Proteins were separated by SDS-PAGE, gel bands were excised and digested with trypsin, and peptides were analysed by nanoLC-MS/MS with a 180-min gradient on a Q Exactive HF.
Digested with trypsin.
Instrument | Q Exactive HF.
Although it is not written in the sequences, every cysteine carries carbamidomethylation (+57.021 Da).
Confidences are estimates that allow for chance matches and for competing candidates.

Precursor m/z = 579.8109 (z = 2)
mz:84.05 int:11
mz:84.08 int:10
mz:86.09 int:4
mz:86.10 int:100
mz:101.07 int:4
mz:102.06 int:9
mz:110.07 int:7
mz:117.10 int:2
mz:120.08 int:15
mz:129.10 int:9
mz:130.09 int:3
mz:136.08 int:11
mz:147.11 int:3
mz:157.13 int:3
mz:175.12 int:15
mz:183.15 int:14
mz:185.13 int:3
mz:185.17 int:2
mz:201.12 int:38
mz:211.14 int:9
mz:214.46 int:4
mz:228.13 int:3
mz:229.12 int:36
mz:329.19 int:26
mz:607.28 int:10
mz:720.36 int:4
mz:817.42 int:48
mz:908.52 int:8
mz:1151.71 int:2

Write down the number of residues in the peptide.
10 residues long.

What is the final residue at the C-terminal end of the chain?
R, that is, arginine.

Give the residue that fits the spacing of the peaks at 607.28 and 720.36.
Gap of 113.08 observed, consistent with residue mass 113.08 for leucine or isoleucine (L/I).

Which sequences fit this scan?
  DLLPLYDGPR [near certain, 99%]

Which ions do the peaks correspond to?
immonium L/I	86.10
immonium Y	136.08
y1	175.12
int(LP-CO)	183.15
a2	201.12
int(LP)	211.14
b2	229.12
y3	329.19
y5	607.28
y6	720.36
y7	817.42

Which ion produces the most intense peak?
The ion at m/z 86.10 is immonium L/I, corresponding to the immonium ion of leucine or isoleucine.